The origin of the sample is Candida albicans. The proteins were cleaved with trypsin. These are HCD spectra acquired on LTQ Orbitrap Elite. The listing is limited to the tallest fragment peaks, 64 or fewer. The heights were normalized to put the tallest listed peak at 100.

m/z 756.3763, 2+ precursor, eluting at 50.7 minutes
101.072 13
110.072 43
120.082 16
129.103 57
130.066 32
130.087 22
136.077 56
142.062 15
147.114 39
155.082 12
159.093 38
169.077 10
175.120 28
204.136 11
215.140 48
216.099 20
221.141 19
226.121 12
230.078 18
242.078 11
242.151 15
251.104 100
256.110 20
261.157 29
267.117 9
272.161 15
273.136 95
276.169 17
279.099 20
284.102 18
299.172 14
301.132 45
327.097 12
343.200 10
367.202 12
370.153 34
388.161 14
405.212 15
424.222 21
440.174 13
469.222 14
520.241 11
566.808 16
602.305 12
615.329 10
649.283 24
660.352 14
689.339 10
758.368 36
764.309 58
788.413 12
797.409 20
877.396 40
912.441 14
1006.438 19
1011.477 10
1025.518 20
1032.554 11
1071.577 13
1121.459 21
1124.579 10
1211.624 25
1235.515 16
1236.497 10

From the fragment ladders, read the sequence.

The precursor, m/z 756.3763 with charge state 2+, has neutral mass 1510.738 Da.

For the y series, read from the C-terminus and start from water plus a proton (19.018):
y1 147.114: +128.096 = K
y2 261.157: +114.043 = N
y3 424.222: +163.065 = Y
y5 660.352: +236.130 = possibly H + V
y6 797.409: +137.057 = H
y7 912.441: +115.032 = D
y8 1025.518: +113.077 = L/I
y9 1124.579: +99.061 = V
y10 1211.624: +87.045 = S
Gap from the last y ion to MH+: 300.12 = possibly H + Y, or N + W

b series from the N-terminal end, starting value H+ (1.007):
b2 301.132: +300.125 = possibly H + Y, or N + W
b3 388.161: +87.029 = S

Result: [300.125]SVLDH[236.130]YNK, incomplete where a mass is shown. Mass does not tell L from I, so L stands for either.

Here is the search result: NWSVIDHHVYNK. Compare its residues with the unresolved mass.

NW accounts for the 300.125 gap (calc. 300.122).
HV accounts for the 236.130 gap (calc. 236.127).
The peptide's calculated mass is 1510.732 Da.

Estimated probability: 0.99
Peaks accounted for: 273.14 a(2), 129.10 y(1)-H2O, 136.08 imm. Y, 301.13 b(2), 110.07 imm. H, 147.11 y(1), 159.09 imm. W, 370.15 b(3)-H2O, 261.16 y(2), 1211.62 y(10), 130.09 y(1)-NH3, 424.22 y(3), 1025.52 y(8), 797.41 y(6), 284.10 b(2)-NH3, 912.44 y(7), 469.22 b(4)-H2O, 388.16 b(3), 660.35 y(5), 1124.58 y(9)
Probable second peptide in the scan: DYNDEIDEDETR (2+), giving 175.12 y(1), 276.17 y(2), 279.10 b(2), 405.21 y(3), 520.24 y(4), 649.28 y(5), 764.31 y(6), 877.40 y(7), 1006.44 y(8), 1235.52 y(10)